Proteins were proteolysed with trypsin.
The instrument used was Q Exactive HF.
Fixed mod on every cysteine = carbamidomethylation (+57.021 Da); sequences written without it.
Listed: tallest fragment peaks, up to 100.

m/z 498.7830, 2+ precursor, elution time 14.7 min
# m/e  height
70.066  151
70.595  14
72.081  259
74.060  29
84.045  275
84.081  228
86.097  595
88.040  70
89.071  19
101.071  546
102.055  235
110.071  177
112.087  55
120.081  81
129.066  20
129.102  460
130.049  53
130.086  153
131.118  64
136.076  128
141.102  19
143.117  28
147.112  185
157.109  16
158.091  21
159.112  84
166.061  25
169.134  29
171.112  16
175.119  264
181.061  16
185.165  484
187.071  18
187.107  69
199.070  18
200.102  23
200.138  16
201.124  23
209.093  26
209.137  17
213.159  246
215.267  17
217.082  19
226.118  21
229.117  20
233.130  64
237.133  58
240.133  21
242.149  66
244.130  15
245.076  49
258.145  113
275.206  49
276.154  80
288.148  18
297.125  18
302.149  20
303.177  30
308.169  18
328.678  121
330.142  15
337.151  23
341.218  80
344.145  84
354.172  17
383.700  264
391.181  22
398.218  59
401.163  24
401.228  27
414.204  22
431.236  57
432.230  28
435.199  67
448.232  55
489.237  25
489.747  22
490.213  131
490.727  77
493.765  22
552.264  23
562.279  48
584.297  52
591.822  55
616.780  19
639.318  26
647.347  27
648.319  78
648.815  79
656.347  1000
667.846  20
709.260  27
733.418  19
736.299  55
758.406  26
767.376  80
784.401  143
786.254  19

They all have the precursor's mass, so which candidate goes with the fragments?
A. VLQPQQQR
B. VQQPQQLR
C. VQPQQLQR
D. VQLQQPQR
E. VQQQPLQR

Option A: VLQPQQQR.

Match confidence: 0.98
Fragment assignments: 656.35 y5+ | 86.10 imm L/I | 101.07 imm Q | 185.17 a2+ | 84.05 imm Q-NH3 | 175.12 y1+ | 72.08 imm V | 213.16 b2+ | 70.07 imm P | 784.40 y6+ | 328.68 y5++ | 767.38 y6-NH3+ | 341.22 b3+ | 431.24 y3+ | 112.09 imm R-NH3 | 303.18 y2+ | 639.32 y5-NH3+ | 414.20 y3-NH3+ | 158.09 y1-NH3+ | 157.11 y1-H2O+